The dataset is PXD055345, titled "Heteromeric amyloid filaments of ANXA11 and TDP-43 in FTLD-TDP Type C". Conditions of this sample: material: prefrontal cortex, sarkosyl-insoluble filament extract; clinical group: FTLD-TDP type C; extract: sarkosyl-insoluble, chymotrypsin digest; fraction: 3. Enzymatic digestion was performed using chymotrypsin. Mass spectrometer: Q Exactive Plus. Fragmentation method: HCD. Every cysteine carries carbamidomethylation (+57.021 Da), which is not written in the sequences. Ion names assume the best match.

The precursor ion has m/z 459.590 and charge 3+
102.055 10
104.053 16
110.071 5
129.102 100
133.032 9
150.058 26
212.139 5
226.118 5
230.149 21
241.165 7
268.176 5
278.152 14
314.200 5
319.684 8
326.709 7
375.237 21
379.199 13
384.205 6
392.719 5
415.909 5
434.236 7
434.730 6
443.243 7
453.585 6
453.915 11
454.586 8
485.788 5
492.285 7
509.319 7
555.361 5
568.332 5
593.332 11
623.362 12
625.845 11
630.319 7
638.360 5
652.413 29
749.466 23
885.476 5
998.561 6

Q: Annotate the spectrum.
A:
102.06,Imm-E
104.05,Imm-M
150.06,y1
268.18,b2-NH3
278.15,y2
319.68,b5-NH3++
379.20,y3
384.21,b6-NH3++
392.72,b6++
434.24,b7-H2O++
434.73,b7-NH3++
443.24,b7++
453.59,precursor-H2O+++
453.92,precursor-NH3+++
492.29,y4
509.32,b4-NH3
593.33,y5
638.36,b5-NH3
885.48,b7
998.56,b8

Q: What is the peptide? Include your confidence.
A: KRLQEETLTKM
Estimated probability: 99%
Alternative assignments: nothing close

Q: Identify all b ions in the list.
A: b6, b7 and b8.

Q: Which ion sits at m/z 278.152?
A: The ion observed at m/z 278.152 is y2. It represents the last 2 residues (KM), charge 1+.

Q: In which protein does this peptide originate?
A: KH domain-containing, RNA-binding, signal transduction-associated protein 3 (KHDRBS3, O75525), residues 85 to 95.